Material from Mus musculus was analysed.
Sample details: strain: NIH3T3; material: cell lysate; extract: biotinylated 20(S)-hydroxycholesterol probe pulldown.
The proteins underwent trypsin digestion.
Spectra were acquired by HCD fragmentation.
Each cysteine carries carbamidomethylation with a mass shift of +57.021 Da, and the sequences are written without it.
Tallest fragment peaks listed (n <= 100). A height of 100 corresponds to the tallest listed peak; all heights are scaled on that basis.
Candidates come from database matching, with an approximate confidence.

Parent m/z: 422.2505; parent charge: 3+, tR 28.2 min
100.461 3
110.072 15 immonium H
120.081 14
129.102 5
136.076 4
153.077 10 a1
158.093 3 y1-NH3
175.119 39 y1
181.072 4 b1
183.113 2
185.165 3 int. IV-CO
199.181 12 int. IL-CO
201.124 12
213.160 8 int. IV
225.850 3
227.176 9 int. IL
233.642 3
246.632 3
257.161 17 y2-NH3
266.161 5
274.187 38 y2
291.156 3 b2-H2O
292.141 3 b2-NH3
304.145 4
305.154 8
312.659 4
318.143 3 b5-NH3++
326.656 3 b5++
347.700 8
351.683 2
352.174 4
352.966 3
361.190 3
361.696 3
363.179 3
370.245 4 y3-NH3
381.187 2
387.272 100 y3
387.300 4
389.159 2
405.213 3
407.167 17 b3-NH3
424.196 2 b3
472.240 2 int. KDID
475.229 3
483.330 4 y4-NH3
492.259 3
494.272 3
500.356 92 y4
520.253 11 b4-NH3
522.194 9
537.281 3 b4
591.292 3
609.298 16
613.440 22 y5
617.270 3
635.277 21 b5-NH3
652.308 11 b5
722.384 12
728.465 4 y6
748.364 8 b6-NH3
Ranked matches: {"[+43.0058]-HKDIDILIVR": "90%"}
Chemical formula: C56H97N17O16
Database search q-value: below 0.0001
Protein's organism: Mus musculus
Residues whose order the peaks leave open: K2-D3